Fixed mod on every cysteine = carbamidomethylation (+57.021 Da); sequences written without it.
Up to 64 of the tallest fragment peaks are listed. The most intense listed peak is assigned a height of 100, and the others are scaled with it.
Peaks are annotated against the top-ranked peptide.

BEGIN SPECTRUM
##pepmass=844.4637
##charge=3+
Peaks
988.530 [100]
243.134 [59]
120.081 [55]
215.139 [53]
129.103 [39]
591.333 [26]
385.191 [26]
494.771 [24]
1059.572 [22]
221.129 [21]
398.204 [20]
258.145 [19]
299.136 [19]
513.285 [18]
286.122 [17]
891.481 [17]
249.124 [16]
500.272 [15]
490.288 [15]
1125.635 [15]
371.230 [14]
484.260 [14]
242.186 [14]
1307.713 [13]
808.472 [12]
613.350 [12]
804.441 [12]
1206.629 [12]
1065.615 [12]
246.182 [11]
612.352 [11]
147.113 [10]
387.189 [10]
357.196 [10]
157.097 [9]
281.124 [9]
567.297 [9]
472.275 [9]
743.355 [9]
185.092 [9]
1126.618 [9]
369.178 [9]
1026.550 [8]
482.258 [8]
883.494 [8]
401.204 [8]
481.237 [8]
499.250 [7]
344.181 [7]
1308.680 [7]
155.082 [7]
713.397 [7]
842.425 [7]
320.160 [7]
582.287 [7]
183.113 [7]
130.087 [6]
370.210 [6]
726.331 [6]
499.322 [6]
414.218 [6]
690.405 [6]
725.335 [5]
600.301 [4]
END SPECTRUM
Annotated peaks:
y1 147.113
y2 246.182
y4 490.288
y5 591.333
y6 690.405
y7 804.441
y8 891.481
y9 988.530
y9 2+ 494.771
y10 1059.572
y11 1206.629
b2 243.134
b3 344.181
b4 401.204
b5 500.272
b6 613.350
b7 2+ 371.230
b11 1125.635
y1-H2O 129.103
y1-NH3 130.087
y4-H2O 472.275
b5-H2O 482.258
a2 215.139
internal PG 155.082
internal GV 157.097
internal PS 185.092
internal TF-CO 221.129
internal LK 242.186
internal TF 249.124
internal TGV 258.145
internal PSN-H2O 281.124
internal PGM 286.122
internal PSN 299.136
internal TFA 320.160
internal PGMV 385.191
internal ETGV 387.189
internal PSNV 398.204
internal KPGM 414.218
internal PGMVV 484.260
internal PSNVT 499.250
internal PSNVTT 600.301
imm F 120.081
Suggested sequence: IETGVLKPGMVVTFAPSNVTTE[+14.0157]VK [good]
Formula: C114H191N27O35S | Monoisotopic mass: 2530.3717 Da | Precursor error: -0.9 ppm | Explained intensity: 80% | Backbone bonds with an ion: 17 of 23 | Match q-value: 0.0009 | Protein's organism: Neurospora crassa | Precursor neutral mass: 2530.369 Da

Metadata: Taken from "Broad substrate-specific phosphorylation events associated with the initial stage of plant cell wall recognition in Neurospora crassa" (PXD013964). The sample under study is from Neurospora crassa. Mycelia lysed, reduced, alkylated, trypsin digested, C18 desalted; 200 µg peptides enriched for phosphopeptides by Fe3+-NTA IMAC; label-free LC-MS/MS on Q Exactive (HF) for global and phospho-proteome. Recorded for this sample: strain: FGSC 2489; genotype: wild type; medium: Vogel's salts, pre-grown on 2% sucrose; treatment: D-galacturonic acid + L-rhamnose; dose: 1 mM each; time: 2 minute. Enzyme: trypsin.